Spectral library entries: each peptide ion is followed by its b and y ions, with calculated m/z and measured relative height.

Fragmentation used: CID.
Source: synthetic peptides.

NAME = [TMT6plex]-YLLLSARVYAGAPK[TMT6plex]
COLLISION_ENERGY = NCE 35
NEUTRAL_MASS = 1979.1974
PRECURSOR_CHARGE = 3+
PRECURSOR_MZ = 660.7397
|| Product m/z || intensity || annotation ||
|| 188.642 || 1 || y1++ ||
|| 237.168 || 4 || y2++ ||
|| 301.197 || 2 || y4++ ||
|| 376.276 || 20 || y1 ||
|| 393.234 || 80 || b1 ||
|| 473.328 || 100 || y2 ||
|| 506.318 || 31 || b2 ||
|| 523.832 || 51 || b7++ ||
|| 544.366 || 11 || y3 ||
|| 545.832 || 7 || y8++ ||
|| 573.366 || 33 || b8++ ||
|| 581.351 || 9 || y9++ ||
|| 601.387 || 49 || y4 ||
|| 619.402 || 38 || b3 ||
|| 624.867 || 34 || y10++ ||
|| 672.424 || 24 || y5 ||
|| 681.409 || 42 || y11++ ||
|| 690.416 || 13 || b10++ ||
|| 718.927 || 27 || b11++ ||
|| 732.486 || 30 || b4 ||
|| 737.951 || 58 || y12++ ||
|| 754.445 || 47 || b12++ ||
|| 794.493 || 53 || y13++ ||
|| 802.972 || 8 || b13++ ||
|| 819.518 || 16 || b5 ||
|| 835.488 || 27 || y6 ||
|| 890.555 || 9 || b6 ||
|| 934.556 || 21 || y7 ||
|| 1046.656 || 2 || b7 ||
|| 1090.657 || 3 || y8 ||
|| 1145.724 || 2 || b8 ||
|| 1161.694 || 1 || y9 ||
|| 1308.788 || 2 || b9 ||
|| 1379.825 || 2 || b10 ||
|| 1436.846 || 2 || b11 ||
|| 1507.883 || 11 || b12 ||
$$$$

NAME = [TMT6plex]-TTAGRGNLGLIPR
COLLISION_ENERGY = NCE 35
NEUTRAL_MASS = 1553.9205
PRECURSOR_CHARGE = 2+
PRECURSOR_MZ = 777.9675
|| Product m/z || intensity || annotation ||
|| 272.172 || 16 || y2 ||
|| 331.218 || 5 || b1 ||
|| 385.256 || 5 || y3 ||
|| 391.748 || 1 || y7++ ||
|| 432.266 || 7 || b2 ||
|| 444.248 || 1 || b7++ ||
|| 498.340 || 4 || y4 ||
|| 500.790 || 3 || b8++ ||
|| 503.303 || 5 || b3 ||
|| 529.301 || 9 || b9++ ||
|| 555.361 || 9 || y5 ||
|| 560.324 || 5 || b4 ||
|| 562.338 || 7 || y11++ ||
|| 585.843 || 64 || b10++ ||
|| 612.862 || 9 || y12++ ||
|| 642.385 || 100 || b11++ ||
|| 668.445 || 12 || y6 ||
|| 690.912 || 31 || b12++ ||
|| 716.425 || 21 || b5 ||
|| 782.488 || 3 || y7 ||
|| 839.510 || 31 || y8 ||
|| 887.490 || 7 || b7 ||
|| 995.611 || 1 || y9 ||
|| 1000.574 || 5 || b8 ||
|| 1052.632 || 4 || y10 ||
|| 1057.595 || 5 || b9 ||
|| 1123.669 || 4 || y11 ||
|| 1170.679 || 19 || b10 ||
|| 1224.717 || 1 || y12 ||
|| 1283.763 || 67 || b11 ||
|| 1380.816 || 21 || b12 ||
$$$$

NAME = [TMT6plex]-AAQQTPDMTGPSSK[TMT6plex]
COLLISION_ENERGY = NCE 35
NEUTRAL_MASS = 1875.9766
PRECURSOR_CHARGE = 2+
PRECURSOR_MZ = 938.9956
|| Product m/z || intensity || annotation ||
|| 301.207 || 8 || b1 ||
|| 372.244 || 14 || b2 ||
|| 376.276 || 10 || y1 ||
|| 463.308 || 10 || y2 ||
|| 500.303 || 26 || b3 ||
|| 550.340 || 3 || y3 ||
|| 574.795 || 1 || y9++ ||
|| 625.318 || 1 || y10++ ||
|| 628.362 || 46 || b4 ||
|| 647.393 || 25 || y4 ||
|| 704.414 || 51 || y5 ||
|| 729.409 || 70 || b5 ||
|| 788.896 || 2 || y13++ ||
|| 805.462 || 25 || y6 ||
|| 826.462 || 1 || b6 ||
|| 941.489 || 7 || b7 ||
|| 1051.529 || 6 || y8 ||
|| 1072.529 || 15 || b8 ||
|| 1148.582 || 100 || y9 ||
|| 1173.577 || 19 || b9 ||
|| 1230.599 || 10 || b10 ||
|| 1249.630 || 29 || y10 ||
|| 1377.688 || 10 || y11 ||
|| 1414.683 || 4 || b12 ||
|| 1501.715 || 5 || b13 ||
|| 1505.747 || 5 || y12 ||
|| 1576.784 || 11 || y13 ||
$$$$

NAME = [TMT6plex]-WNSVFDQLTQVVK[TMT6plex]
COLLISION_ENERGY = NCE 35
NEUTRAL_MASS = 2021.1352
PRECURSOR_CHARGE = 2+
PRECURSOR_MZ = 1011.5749
|| Product m/z || intensity || annotation ||
|| 376.276 || 31 || y1 ||
|| 416.250 || 9 || b1 ||
|| 475.344 || 23 || y2 ||
|| 530.292 || 14 || b2 ||
|| 574.413 || 15 || y3 ||
|| 617.324 || 20 || b3 ||
|| 702.471 || 11 || y4 ||
|| 703.416 || 3 || y10++ ||
|| 716.393 || 29 || b4 ||
|| 803.519 || 23 || y5 ||
|| 863.461 || 19 || b5 ||
|| 916.603 || 14 || y6 ||
|| 978.488 || 100 || b6 ||
|| 1044.661 || 57 || y7 ||
|| 1106.547 || 21 || b7 ||
|| 1159.688 || 17 || y8 ||
|| 1219.631 || 17 || b8 ||
|| 1306.757 || 30 || y9 ||
|| 1320.679 || 8 || b9 ||
|| 1405.825 || 7 || y10 ||
|| 1448.737 || 12 || b10 ||
|| 1492.857 || 7 || y11 ||
|| 1547.806 || 17 || b11 ||
|| 1606.900 || 10 || y12 ||
|| 1646.874 || 17 || b12 ||
$$$$

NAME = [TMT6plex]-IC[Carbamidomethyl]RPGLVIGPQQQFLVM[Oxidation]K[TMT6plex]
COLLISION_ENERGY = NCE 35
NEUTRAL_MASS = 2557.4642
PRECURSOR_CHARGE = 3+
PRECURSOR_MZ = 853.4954
|| Product m/z || intensity || annotation ||
|| 376.276 || 29 || y1 ||
|| 523.311 || 29 || y2 ||
|| 569.828 || 14 || y7++ ||
|| 598.363 || 14 || b9++ ||
|| 622.380 || 29 || y3 ||
|| 710.918 || 43 || b11++ ||
|| 735.464 || 29 || y4 ||
|| 774.948 || 29 || b12++ ||
|| 816.971 || 100 || y12++ ||
|| 838.977 || 57 || b13++ ||
|| 882.532 || 29 || y5 ||
|| 912.511 || 57 || b14++ ||
|| 969.053 || 57 || b15++ ||
|| 1018.587 || 43 || b16++ ||
|| 1108.616 || 29 || y17++ ||
|| 1138.649 || 43 || y7 ||
|| 1195.718 || 14 || b9 ||
$$$$

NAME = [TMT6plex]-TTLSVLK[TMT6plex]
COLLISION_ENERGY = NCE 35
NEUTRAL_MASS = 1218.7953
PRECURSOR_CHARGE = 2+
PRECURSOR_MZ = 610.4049
|| Product m/z || intensity || annotation ||
|| 331.218 || 29 || b1 ||
|| 376.276 || 56 || y1 ||
|| 432.266 || 34 || b2 ||
|| 489.360 || 68 || y2 ||
|| 545.350 || 45 || b3 ||
|| 588.428 || 100 || y3 ||
|| 632.382 || 41 || b4 ||
|| 675.460 || 88 || y4 ||
|| 731.450 || 42 || b5 ||
|| 788.544 || 40 || y5 ||
|| 844.534 || 39 || b6 ||
|| 889.592 || 60 || y6 ||
$$$$

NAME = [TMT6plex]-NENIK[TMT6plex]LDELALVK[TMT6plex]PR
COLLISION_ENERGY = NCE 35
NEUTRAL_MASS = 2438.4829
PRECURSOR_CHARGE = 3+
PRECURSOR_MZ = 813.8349
|| Product m/z || intensity || annotation ||
|| 315.218 || 24 || y3++ ||
|| 344.213 || 22 || b1 ||
|| 456.813 || 2 || y6++ ||
|| 473.256 || 9 || b2 ||
|| 513.355 || 4 || y7++ ||
|| 529.324 || 19 || b5++ ||
|| 577.877 || 15 || y8++ ||
|| 585.866 || 9 || b6++ ||
|| 587.299 || 5 || b3 ||
|| 629.430 || 11 || y3 ||
|| 643.379 || 48 || b7++ ||
|| 691.932 || 2 || y10++ ||
|| 700.383 || 2 || b4 ||
|| 707.901 || 8 || b8++ ||
|| 728.498 || 12 || y4 ||
|| 764.443 || 25 || b9++ ||
|| 799.961 || 100 || b10++ ||
|| 841.582 || 6 || y5 ||
|| 856.503 || 8 || b11++ ||
|| 870.561 || 2 || y11++ ||
|| 906.038 || 4 || b12++ ||
|| 912.619 || 11 || y6 ||
|| 927.103 || 4 || y12++ ||
|| 984.125 || 5 || y13++ ||
|| 1025.703 || 6 || y7 ||
|| 1048.646 || 8 || y14++ ||
|| 1057.641 || 16 || b5 ||
|| 1084.667 || 6 || b13++ ||
|| 1133.193 || 10 || b14++ ||
|| 1154.746 || 14 || y8 ||
|| 1170.725 || 1 || b6 ||
|| 1269.773 || 5 || y9 ||
|| 1285.752 || 4 || b7 ||
|| 1382.857 || 2 || y10 ||
$$$$

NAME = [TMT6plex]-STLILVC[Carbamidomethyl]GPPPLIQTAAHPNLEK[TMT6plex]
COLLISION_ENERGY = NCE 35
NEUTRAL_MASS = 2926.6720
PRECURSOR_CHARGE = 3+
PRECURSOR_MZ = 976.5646
|| Product m/z || intensity || annotation ||
|| 317.202 || 1 || b1 ||
|| 376.276 || 26 || y1 ||
|| 415.253 || 1 || y5++ ||
|| 418.250 || 4 || b2 ||
|| 483.782 || 7 || y6++ ||
|| 505.318 || 6 || y2 ||
|| 519.301 || 4 || y7++ ||
|| 531.334 || 20 || b3 ||
|| 554.819 || 9 || y8++ ||
|| 605.343 || 5 || y9++ ||
|| 618.402 || 7 || y3 ||
|| 644.418 || 38 || b4 ||
|| 669.372 || 4 || y10++ ||
|| 725.914 || 6 || y11++ ||
|| 732.445 || 7 || y4 ||
|| 757.502 || 47 || b5 ||
|| 782.456 || 3 || y12++ ||
|| 829.498 || 100 || y5 ||
|| 830.983 || 12 || y13++ ||
|| 856.570 || 49 || b6 ||
|| 879.509 || 12 || y14++ ||
|| 928.036 || 86 || y15++ ||
|| 956.546 || 59 || y16++ ||
|| 966.557 || 14 || y6 ||
|| 1016.601 || 21 || b7 ||
|| 1036.562 || 71 || y17++ ||
|| 1037.594 || 26 || y7 ||
|| 1050.098 || 30 || b18++ ||
|| 1073.623 || 43 || b8 ||
|| 1086.096 || 33 || y18++ ||
|| 1098.624 || 3 || b19++ ||
|| 1108.631 || 11 || y8 ||
|| 1142.638 || 30 || y19++ ||
|| 1155.646 || 4 || b20++ ||
|| 1170.675 || 6 || b9 ||
|| 1199.180 || 11 || y20++ ||
|| 1209.679 || 9 || y9 ||
|| 1212.188 || 5 || b21++ ||
|| 1255.722 || 13 || y21++ ||
|| 1267.728 || 3 || b10 ||
|| 1276.709 || 14 || b22++ ||
|| 1306.246 || 6 || y22++ ||
|| 1337.737 || 7 || y10 ||
|| 1450.822 || 3 || y11 ||
|| 1477.865 || 3 || b12 ||
|| 1590.949 || 8 || b13 ||
|| 1660.958 || 5 || y13 ||
|| 1719.008 || 2 || b14 ||
|| 1758.011 || 3 || y14 ||
|| 1855.064 || 2 || y15 ||
|| 1962.130 || 4 || b17 ||
$$$$

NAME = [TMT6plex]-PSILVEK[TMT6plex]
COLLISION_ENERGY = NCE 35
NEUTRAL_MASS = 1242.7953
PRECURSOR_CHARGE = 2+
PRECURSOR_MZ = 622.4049
|| Product m/z || intensity || annotation ||
|| 327.223 || 2 || b1 ||
|| 359.239 || 4 || y4++ ||
|| 376.276 || 67 || y1 ||
|| 414.255 || 38 || b2 ||
|| 459.297 || 5 || y6++ ||
|| 505.318 || 57 || y2 ||
|| 527.339 || 62 || b3 ||
|| 604.387 || 100 || y3 ||
|| 640.423 || 58 || b4 ||
|| 717.471 || 97 || y4 ||
|| 739.492 || 56 || b5 ||
|| 830.555 || 19 || y5 ||
|| 868.534 || 44 || b6 ||
|| 917.587 || 15 || y6 ||
$$$$

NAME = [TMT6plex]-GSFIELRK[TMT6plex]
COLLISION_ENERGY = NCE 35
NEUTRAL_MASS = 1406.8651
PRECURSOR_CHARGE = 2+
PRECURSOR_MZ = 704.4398
|| Product m/z || intensity || annotation ||
|| 287.192 || 4 || b1 ||
|| 374.224 || 8 || b2 ||
|| 376.276 || 53 || y1 ||
|| 516.806 || 14 || b7++ ||
|| 517.832 || 4 || y6++ ||
|| 521.292 || 17 || b3 ||
|| 532.377 || 7 || y2 ||
|| 561.348 || 2 || y7++ ||
|| 634.376 || 13 || b4 ||
|| 645.461 || 100 || y3 ||
|| 763.419 || 93 || b5 ||
|| 774.503 || 10 || y4 ||
|| 876.503 || 9 || b6 ||
|| 887.588 || 11 || y5 ||
|| 1032.604 || 35 || b7 ||
|| 1034.656 || 8 || y6 ||
|| 1121.688 || 6 || y7 ||
$$$$

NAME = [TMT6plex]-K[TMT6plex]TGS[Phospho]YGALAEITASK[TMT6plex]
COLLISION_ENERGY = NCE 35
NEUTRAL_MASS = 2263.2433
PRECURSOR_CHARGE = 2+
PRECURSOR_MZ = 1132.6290
|| Product m/z || intensity || annotation ||
|| 376.276 || 19 || y1 ||
|| 463.308 || 28 || y2 ||
|| 534.345 || 29 || y3 ||
|| 587.428 || 53 || b1 ||
|| 635.393 || 46 || y4 ||
|| 658.854 || 2 || b8++ ||
|| 688.476 || 9 || b2 ||
|| 694.373 || 2 || b9++ ||
|| 745.497 || 15 || b3 ||
|| 748.477 || 44 || y5 ||
|| 758.894 || 1 || b10++ ||
|| 815.436 || 28 || b11++ ||
|| 839.419 || 5 || y14++ ||
|| 865.960 || 1 || b12++ ||
|| 877.519 || 34 || y6 ||
|| 901.479 || 2 || b13++ ||
|| 912.496 || 2 || b4 ||
|| 944.995 || 18 || b14++ ||
|| 948.556 || 46 || y7 ||
|| 1061.640 || 100 || y8 ||
|| 1189.699 || 43 || y10 ||
|| 1203.618 || 16 || b7 ||
|| 1316.702 || 19 || b8 ||
|| 1352.762 || 92 || y11 ||
|| 1387.739 || 13 || b9 ||
|| 1516.781 || 19 || b10 ||
|| 1519.761 || 5 || y12 ||
|| 1576.782 || 4 || y13 ||
|| 1629.865 || 17 || b11 ||
|| 1677.830 || 15 || y14 ||
|| 1801.950 || 5 || b13 ||
$$$$